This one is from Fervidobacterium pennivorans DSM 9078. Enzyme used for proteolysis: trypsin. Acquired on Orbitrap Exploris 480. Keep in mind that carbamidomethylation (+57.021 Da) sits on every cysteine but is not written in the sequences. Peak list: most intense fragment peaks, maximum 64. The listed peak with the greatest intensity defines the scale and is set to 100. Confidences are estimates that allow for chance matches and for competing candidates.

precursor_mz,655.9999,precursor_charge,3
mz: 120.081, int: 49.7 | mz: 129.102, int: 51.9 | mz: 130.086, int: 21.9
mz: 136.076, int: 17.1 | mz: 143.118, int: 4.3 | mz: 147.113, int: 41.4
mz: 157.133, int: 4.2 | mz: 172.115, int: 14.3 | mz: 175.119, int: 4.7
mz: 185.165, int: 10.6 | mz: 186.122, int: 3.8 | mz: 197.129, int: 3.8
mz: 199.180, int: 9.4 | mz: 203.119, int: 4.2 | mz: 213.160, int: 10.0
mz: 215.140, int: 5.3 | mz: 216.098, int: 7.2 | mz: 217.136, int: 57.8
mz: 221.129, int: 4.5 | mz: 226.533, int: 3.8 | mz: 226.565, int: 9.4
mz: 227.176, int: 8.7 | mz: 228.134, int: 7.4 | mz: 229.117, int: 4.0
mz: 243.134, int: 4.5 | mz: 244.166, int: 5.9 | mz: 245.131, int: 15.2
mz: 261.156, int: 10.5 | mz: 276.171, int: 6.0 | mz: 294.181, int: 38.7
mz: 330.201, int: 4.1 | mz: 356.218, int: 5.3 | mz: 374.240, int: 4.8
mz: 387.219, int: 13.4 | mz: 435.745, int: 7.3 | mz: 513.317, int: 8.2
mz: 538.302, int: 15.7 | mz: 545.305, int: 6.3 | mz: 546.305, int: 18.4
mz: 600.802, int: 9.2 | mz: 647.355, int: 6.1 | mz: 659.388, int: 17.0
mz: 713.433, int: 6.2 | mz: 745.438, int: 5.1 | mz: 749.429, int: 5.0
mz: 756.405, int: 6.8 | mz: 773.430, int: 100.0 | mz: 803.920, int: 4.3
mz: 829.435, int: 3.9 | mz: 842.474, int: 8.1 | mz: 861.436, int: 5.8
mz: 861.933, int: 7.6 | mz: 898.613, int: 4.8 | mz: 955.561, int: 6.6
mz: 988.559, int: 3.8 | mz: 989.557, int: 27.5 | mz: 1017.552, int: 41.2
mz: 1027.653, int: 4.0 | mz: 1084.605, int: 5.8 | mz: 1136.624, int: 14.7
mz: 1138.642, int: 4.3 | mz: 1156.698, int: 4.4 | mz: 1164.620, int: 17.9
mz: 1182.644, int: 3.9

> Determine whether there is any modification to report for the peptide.
Yes: oxidation on M5.

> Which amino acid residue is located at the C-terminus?
It is lysine (K).

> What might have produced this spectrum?
1. MLDSM[Oxidation]SEEEGLKLLLNK | very high, 99%

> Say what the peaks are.
129.102 -> y1-H2O | 130.086 -> y1-NH3 | 147.113 -> y1 | 217.136 -> a2 | 244.166 -> y4 2+ | 245.131 -> b2 | 261.156 -> y2 | 374.240 -> y3 | 803.920 -> y14 2+ | 829.435 -> y15-CH4SO 2+ | 861.436 -> y15 2+ | 861.933 -> y15 2+ iso1 | 898.613 -> y8 | 1027.653 -> y9 | 1156.698 -> y10
Looks chimeric with: LLEIESLPLQR/2 at m/z 655.89, with 175.119 -> y1 | 227.176 -> b2 | 356.218 -> b3 | 513.317 -> y4 | 713.433 -> y6 | 842.474 -> y7 | 955.561 -> y8 | 1084.605 -> y9